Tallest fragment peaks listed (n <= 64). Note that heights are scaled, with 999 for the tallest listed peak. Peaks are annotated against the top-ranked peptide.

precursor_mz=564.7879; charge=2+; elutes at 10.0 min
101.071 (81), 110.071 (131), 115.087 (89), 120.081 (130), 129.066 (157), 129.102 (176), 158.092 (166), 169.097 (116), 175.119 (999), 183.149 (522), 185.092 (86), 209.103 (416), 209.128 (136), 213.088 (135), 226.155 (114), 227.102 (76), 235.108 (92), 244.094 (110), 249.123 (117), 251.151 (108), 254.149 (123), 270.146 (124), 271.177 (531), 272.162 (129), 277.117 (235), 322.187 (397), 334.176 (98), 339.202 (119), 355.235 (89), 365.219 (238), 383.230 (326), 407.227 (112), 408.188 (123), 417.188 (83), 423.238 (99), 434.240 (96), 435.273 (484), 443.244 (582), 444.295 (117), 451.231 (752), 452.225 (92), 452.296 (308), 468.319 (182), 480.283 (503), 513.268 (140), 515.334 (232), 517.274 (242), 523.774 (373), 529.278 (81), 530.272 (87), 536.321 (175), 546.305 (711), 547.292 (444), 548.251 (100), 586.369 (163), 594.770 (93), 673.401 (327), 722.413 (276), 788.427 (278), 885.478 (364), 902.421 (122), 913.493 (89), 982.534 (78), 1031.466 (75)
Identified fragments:
- y1 +R, 175.119
- y4 +AVV, 444.295
- y5 +A, 515.334
- y6 +A, 586.369
- y7 +S, 673.401
- y8 +D, 788.427
- y9 +P, 885.478
- y9²⁺, 443.244
- b2 +GA, 129.066
- b3 +D, 244.094
- y1-NH3, 158.092
- y9-H2O²⁺, 434.240
- a2, 101.071
Potential peptides: {"GADPDSAAAVVR": "99%"}
Elemental formula: C46H77N15O18
Calculated mass: 1127.5571 Da
Mass error: +3.7 ppm
Explained intensity: 26%
Bond coverage: 8 of 11
Cleavage: one end was not made by the enzyme

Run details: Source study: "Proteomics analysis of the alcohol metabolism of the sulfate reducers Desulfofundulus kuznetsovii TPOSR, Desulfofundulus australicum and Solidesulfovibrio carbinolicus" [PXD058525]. Recorded for this sample: organism: Desulfofundulus kuznetsovii; strain: TPOSR; material: cells; genotype: wild type; treatment: electron donor: lactate (control); dose: 20 mM; time: mid-exponential phase; setting: 55 °C. Enzymatic digestion was performed using trypsin. Measured on Orbitrap Exploris 480 (HCD).